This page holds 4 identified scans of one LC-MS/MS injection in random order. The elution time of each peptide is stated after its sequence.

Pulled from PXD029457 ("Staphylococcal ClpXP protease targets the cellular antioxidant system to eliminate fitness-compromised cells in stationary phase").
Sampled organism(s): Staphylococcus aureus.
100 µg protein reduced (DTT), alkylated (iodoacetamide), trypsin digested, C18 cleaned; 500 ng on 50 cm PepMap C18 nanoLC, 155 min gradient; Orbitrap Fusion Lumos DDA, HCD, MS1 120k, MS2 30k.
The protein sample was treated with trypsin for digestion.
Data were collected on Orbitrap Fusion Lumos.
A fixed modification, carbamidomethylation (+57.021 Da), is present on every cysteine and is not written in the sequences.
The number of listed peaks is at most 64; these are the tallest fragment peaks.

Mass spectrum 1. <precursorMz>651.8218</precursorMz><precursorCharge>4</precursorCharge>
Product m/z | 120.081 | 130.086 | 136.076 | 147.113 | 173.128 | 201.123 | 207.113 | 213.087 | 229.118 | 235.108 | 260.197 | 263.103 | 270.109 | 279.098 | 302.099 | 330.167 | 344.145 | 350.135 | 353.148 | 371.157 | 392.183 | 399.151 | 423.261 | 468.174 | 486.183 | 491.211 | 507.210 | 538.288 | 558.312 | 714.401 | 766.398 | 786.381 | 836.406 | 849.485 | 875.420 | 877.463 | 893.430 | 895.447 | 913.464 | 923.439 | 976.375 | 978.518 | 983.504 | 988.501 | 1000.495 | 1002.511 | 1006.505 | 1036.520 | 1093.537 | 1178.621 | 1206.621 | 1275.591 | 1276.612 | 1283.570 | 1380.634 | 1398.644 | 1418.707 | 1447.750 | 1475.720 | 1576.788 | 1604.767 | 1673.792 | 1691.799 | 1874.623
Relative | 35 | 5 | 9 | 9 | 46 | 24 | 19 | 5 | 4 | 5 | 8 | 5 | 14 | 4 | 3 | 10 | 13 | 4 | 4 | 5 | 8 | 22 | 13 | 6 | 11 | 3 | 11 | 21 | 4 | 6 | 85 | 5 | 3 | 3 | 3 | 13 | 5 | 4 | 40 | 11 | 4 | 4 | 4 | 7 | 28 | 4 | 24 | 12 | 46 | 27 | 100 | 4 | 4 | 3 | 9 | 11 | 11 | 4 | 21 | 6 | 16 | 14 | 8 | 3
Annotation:
147.113: y1
260.197: y2
423.261: y3
538.288: y4
766.398: y6
913.464: y7
1000.495: y8
1398.644: y12
201.123: b2
330.167: b3
786.381: b7
923.439: b8
1036.520: b9
1093.537: b10
1206.621: b11
1418.707: b13
1475.720: b14
1604.767: b15
1691.799: b16
130.086: y1-NH3
895.447: y7-H2O
1283.570: y11-H2O
1380.634: y12-H2O
1673.792: b16-H2O
173.128: a2
207.113: int(SF-CO)
213.087: int(PN[Deamidated])
229.118: int(DL)
235.108: int(SF)
263.103: int(FD)
270.109: int(PN[Deamidated]G)
279.098: int(DY)
302.099: int(N[Deamidated]GE)
344.145: int(DLD)
350.135: int(EYG)
392.183: int(LDY)
399.151: int(PN[Deamidated]GE)
486.183: int(PN[Deamidated]GES)
491.211: int(FDLD)
507.210: int(DLDY)
120.081: imm(F)
136.076: imm(Y)
Best match: SLEYGVHHLGLPN[Deamidated]GESFDLDYIK
Est. probability: 0.98
tR = 97.9 min

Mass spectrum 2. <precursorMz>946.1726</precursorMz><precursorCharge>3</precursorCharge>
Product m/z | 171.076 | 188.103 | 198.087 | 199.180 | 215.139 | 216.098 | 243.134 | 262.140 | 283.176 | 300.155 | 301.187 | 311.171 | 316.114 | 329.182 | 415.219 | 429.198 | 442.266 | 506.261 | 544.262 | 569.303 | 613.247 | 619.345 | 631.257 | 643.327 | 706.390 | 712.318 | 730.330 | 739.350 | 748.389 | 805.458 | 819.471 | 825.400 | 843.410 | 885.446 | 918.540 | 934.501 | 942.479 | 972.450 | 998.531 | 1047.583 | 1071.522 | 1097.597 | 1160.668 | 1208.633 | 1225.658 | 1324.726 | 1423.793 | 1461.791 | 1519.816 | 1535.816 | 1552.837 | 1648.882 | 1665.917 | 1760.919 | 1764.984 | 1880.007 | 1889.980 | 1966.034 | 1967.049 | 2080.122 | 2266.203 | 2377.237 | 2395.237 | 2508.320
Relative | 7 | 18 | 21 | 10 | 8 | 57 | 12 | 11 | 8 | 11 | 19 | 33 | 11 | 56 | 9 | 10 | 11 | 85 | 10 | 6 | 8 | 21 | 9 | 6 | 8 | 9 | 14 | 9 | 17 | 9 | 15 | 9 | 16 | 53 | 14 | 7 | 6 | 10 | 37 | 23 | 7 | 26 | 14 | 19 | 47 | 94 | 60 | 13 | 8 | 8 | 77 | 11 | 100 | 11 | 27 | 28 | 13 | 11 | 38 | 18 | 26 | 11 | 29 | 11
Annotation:
262.140: y2
506.261: y4
619.345: y5
748.389: y6
885.446: y7
998.531: y8
1097.597: y9
1225.658: y10
1324.726: y11
1423.793: y12
1552.837: y13
1665.917: y14
1764.984: y15
1880.007: y16
1967.049: y17
2080.122: y18
2266.203: y20
2395.237: y21
2508.320: y22
216.098: b2
329.182: b3
442.266: b4
1208.633: y10-NH3
1535.816: y13-NH3
1648.882: y14-NH3
2377.237: y21-H2O
198.087: b2-H2O
311.171: b3-H2O
188.103: a2
301.187: a3
215.139: int(TL)
243.134: int(IE)
300.155: int(IEG)
316.114: int(EGE)
415.219: int(LSDV)
429.198: int(IEGE)
Best match: NTLIEGELSDVLEVVQVIHELPFDK
Est. probability: 0.99
tR = 137.4 min

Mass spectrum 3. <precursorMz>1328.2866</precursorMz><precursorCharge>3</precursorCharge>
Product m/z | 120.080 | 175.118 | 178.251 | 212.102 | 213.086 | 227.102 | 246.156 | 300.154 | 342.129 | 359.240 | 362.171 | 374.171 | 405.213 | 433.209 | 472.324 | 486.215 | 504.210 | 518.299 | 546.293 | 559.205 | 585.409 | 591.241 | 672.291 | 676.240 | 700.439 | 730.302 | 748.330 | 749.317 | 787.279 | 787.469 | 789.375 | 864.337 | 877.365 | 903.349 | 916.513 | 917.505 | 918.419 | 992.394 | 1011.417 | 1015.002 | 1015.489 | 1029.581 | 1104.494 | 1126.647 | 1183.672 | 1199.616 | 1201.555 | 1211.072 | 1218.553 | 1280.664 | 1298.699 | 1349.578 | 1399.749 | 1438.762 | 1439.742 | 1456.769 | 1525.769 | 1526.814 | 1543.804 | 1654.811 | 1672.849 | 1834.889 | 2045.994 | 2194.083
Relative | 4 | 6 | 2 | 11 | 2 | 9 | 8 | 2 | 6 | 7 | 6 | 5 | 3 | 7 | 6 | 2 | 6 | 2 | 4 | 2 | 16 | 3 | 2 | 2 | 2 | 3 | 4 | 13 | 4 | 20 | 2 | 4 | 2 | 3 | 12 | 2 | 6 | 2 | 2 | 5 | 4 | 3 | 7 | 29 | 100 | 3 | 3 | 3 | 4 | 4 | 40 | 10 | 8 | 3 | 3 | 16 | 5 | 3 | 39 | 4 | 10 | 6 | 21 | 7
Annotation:
175.118: y1
246.156: y2
359.240: y3
472.324: y4
585.409: y5
700.439: y6
787.469: y7
916.513: y8
1029.581: y9
1126.647: y10
1183.672: y11
1298.699: y12
1399.749: y13
1456.769: y14
1543.804: y15
1672.849: y16
2194.083: y20
362.171: b3
433.209: b4
546.293: b5
789.375: b7
918.419: b8
1104.494: b9
1218.553: b10
1349.578: b11
1280.664: y12-H2O
1438.762: y14-H2O
1439.742: y14-NH3
1525.769: y15-H2O
1654.811: y16-H2O
1015.002: y19-H2O 2+
1015.489: y19-NH3 2+
405.213: a4
518.299: a5
212.102: int(PN)
213.086: int(DP)
227.102: int(PE)
300.154: int(DAI)
342.129: int(DPE)
374.171: int(PEF)
504.210: int(PNYE)
591.241: int(PNYES)
748.330: int(PEFPNY)
120.080: imm(F)
Best match: FVDAIQDEWNMVDPEFPNYESGTN[Deamidated]GPLESDLLLAR
Est. probability: 0.99
tR = 132.7 min

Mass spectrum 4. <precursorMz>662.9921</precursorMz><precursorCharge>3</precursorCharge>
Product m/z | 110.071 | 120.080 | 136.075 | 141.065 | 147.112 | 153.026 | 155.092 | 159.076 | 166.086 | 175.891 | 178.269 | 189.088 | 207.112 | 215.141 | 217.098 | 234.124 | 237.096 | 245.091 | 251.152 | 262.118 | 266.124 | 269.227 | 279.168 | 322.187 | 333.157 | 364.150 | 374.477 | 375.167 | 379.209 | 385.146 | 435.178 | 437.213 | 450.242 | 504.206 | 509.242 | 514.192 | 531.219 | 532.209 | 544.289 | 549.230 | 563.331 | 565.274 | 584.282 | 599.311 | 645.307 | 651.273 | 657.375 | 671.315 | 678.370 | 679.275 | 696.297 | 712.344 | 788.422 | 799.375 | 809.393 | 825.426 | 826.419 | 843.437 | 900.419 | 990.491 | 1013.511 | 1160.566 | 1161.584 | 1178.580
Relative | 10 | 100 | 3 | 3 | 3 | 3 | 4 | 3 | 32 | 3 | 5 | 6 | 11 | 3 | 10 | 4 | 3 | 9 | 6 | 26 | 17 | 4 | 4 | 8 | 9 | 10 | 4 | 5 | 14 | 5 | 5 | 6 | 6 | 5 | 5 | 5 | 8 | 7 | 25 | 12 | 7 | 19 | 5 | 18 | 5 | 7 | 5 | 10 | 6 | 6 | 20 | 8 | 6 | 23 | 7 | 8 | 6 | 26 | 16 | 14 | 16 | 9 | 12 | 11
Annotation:
166.086: y1
279.168: y2
544.289: y4
657.375: y5
843.437: y7
990.491: y8
1178.580: y10
262.118: b2
333.157: b3
549.230: b5
696.297: b6
809.393: b7
825.426: y7-H2O
826.419: y7-NH3
1160.566: y10-H2O
245.091: b2-NH3
531.219: b5-H2O
532.209: b5-NH3
679.275: b6-NH3
234.124: a2
141.065: int(AS-H2O)
159.076: int(AS)
189.088: int(TS)
215.141: int(LT)
251.152: int(LH)
266.124: int(HQ)
322.187: int(ALH)
364.150: int(SEF)
379.209: int(LHQ)
437.213: int(DALH)
450.242: int(ALHQ)
110.071: imm(H)
120.080: imm(F)
Best match: FNASEFLTSFDALHQLF
Est. probability: 0.99
tR = 133.7 min